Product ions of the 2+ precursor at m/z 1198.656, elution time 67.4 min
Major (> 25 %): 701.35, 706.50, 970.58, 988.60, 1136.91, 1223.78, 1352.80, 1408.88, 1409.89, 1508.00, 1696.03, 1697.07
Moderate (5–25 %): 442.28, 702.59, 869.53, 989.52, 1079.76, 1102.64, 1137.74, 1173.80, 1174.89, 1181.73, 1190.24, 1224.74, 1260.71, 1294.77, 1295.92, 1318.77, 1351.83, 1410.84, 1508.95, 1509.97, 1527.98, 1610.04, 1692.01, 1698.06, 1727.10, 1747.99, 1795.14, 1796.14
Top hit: KAGMTLVSTVGGASGPLYGTLFLR
Chance of being right: 99%
Mods: none
Elemental formula: C108H178N28O31S
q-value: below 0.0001
Order taken from the database: K1-L6, S8-T9, P16-L17, T20-R24
What each peak is: 706.50: y6; 869.53: y7; 970.58: b10-H2O; 988.60: b10; 989.52: b10 M+1; 1079.76: y9; 1102.64: b12; 1136.91: y10; 1137.74: y10 M+1; 1173.80: b13; 1174.89: b13 M+1; 1223.78: y11; 1224.74: y11 M+1; 1260.71: b14; 1294.77: y12; 1351.83: y13; 1408.88: y14; 1409.89: y14 M+1; 1508.00: y15; 1508.95: y15 M+1; 1527.98: b17; 1696.03: y17; 1747.99: b19; 1795.14: y18; 1796.14: y18 M+1

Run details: The sample was sourced from Cutibacterium granulosum DSM 20700. Proteolysis: trypsin. Instrument used: Orbitrap Fusion Lumos. Fragmentation used: CID. Low-resolution MS/MS; allow 0.5 m/z on fragment masses.